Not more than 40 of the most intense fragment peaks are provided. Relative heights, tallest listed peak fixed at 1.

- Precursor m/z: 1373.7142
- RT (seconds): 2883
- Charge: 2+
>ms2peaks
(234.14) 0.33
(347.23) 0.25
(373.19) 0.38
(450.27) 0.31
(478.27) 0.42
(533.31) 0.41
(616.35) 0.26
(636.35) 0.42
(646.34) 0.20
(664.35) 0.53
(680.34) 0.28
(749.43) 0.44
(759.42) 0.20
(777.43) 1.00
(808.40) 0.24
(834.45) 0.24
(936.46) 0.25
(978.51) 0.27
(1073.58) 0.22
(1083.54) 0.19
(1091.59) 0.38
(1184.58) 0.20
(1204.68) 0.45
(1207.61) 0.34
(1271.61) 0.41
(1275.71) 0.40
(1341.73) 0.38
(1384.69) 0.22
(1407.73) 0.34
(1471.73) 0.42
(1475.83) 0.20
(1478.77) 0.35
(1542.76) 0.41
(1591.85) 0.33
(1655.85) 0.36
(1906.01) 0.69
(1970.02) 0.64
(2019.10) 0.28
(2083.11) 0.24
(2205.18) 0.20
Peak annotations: 234.14 is y2+ +SK, 347.23 is y3+ +I, 533.31 is y4+ +W, 680.34 is y5+ +M(+15.99), 808.40 is y6+ +Q, 936.46 is y7+ +Q, 1083.54 is y8+ +F, 1184.58 is y9+ +T, 1271.61 is y10+ +S, 1384.69 is y11+ +L, 1471.73 is y12+ +S, 1542.76 is y13+ +A, 1655.85 is y14+ +L, 1970.02 is y18+, 2083.11 is y19+ +I, 478.27 is b4+, 664.35 is b5+ +W, 777.43 is b6+ +I, 834.45 is b7+ +G, 978.51 is b9+ +GS, 1091.59 is b10+ +I, 1204.68 is b11+ +L, 1275.71 is b12+ +A, 1475.83 is b14+ +SL, 616.35 is y5-CH4SO+, 1207.61 is y10-CH4SO+, 1407.73 is y12-CH4SO+, 1478.77 is y13-CH4SO+, 1591.85 is y14-CH4SO+, 1906.01 is y18-CH4SO+, 2019.10 is y19-CH4SO+, 2205.18 is y20-CH4SO+, 646.34 is b5-H2O+, 759.42 is b6-H2O+, 1073.58 is b10-H2O+, 450.27 is a4+, 636.35 is a5+, 749.43 is a6+, 1341.73 is parent-CH4SO++, 373.19 is internal SVW
Peptide: KYSVWIGGSILASLSTFQQM(+15.99)WISK (0.99)
PTMs: oxidation on M20 | Calculated mass: 2745.4200 Da | Precursor error: -2.2 ppm | Bonds covered: 18 of 23 | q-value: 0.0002 | Measured neutral mass: 2745.414 Da

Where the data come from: Species: Homo sapiens. Proteomic profiling of cerebral thrombi retrieved by mechanical thrombectomy from acute ischemic stroke patients with large vessel occlusion, aimed at finding biomarkers of clinical outcome and understanding stroke physiopathology. Thrombus lysates were separated into gel portions (130-40 kDa and 40-15 kDa) and analysed by label-free LC-MS/MS; these runs are the 130-40 kDa portion of six thrombi. Protease for the digest: trypsin. Instrument: Q Exactive; fragmentation: HCD.